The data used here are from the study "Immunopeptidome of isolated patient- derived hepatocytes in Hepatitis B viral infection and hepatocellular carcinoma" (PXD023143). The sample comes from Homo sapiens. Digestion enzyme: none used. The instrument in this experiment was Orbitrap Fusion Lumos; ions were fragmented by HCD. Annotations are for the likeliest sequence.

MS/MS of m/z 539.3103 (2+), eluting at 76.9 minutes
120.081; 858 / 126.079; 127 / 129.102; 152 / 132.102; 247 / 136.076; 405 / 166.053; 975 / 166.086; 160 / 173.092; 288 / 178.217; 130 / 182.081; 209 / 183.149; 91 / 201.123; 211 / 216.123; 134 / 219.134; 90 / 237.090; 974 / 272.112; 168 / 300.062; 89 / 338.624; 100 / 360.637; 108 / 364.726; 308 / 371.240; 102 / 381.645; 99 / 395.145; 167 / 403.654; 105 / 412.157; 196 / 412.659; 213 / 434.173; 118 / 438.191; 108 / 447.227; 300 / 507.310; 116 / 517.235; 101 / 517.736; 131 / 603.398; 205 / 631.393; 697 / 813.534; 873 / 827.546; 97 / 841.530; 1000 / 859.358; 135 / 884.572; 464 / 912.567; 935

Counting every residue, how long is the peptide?
Number of residues: 9.

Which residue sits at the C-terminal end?
Methionine, M.

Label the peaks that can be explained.
imm F 120.081, y1+ 166.053, y2-CH4SO+ 173.092, y2+ 237.090, b6++ 364.726, b3+ 371.240, y4+ 447.227, parent-CH4SO++ 507.310, a5+ 603.398, b5+ 631.393, a7+ 813.534, b7+ 841.530, a8+ 884.572, b8+ 912.567

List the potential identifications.
TLRLFPIAM(ox)
Conf.: 99%

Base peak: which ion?
m/z: 841.530 | Ion: b7+ | Description: the first 7 residues (TLRLFPI), charge 1+

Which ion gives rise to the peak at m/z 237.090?
At m/z 237.090: y2+, corresponding to the last 2 residues (AM), charge 1+.